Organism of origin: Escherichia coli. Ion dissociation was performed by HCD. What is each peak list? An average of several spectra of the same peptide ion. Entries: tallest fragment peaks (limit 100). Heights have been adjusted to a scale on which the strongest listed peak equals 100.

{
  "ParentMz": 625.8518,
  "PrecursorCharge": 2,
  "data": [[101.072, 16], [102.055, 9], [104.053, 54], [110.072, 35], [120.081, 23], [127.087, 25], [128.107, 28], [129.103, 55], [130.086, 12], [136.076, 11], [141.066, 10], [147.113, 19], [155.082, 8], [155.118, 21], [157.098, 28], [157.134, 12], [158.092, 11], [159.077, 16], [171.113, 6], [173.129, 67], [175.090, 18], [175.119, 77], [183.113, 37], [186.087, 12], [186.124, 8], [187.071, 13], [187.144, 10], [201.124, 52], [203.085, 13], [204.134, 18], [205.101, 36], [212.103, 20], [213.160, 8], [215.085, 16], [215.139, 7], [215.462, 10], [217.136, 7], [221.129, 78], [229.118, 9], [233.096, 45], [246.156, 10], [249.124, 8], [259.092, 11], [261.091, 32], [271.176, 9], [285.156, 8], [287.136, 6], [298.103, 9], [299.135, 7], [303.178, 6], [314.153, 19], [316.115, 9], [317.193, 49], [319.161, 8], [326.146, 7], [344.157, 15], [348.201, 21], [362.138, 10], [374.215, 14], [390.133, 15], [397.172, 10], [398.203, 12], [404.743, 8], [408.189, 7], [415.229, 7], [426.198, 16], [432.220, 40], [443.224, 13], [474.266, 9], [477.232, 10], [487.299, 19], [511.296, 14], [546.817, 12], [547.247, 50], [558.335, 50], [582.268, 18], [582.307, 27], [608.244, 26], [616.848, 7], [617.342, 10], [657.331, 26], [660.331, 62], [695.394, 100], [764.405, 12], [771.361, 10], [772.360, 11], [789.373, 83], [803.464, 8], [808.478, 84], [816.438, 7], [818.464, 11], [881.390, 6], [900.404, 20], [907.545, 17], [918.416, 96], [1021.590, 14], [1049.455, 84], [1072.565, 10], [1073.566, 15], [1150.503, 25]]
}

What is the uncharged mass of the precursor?
The expression (m/z − 1.00728) × 2 evaluates to 1249.689 Da.

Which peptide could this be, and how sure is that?
GTANVLHALAQR 99%

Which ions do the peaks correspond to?
y1 at 175.119, y2 at 303.178, y3 at 374.215, y4 at 487.299, y5 at 558.335, y6 at 695.394, y6^2 at 348.201, y7 at 808.478, y7^2 at 404.743, y8 at 907.545, y9 at 1021.590, y9^2 at 511.296, y10^2 at 546.817, b2 at 159.077, b4 at 344.157, b5 at 443.224, b8 at 764.405, y1-17 at 158.092, b2-18 at 141.066, b3-18 at 212.103, b4-18 at 326.146, b5-17 at 426.198, a5 at 415.229, p-18^2 at 616.848, p-17^2 at 617.342, internal ANV at 285.156, internal TAN at 287.136, immonium Q at 101.072, immonium H at 110.072

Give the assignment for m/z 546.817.
Ion: y10^2. m/z: 546.817. Corresponds to the last 10 residues (ANVLHALAQR), charge 2+.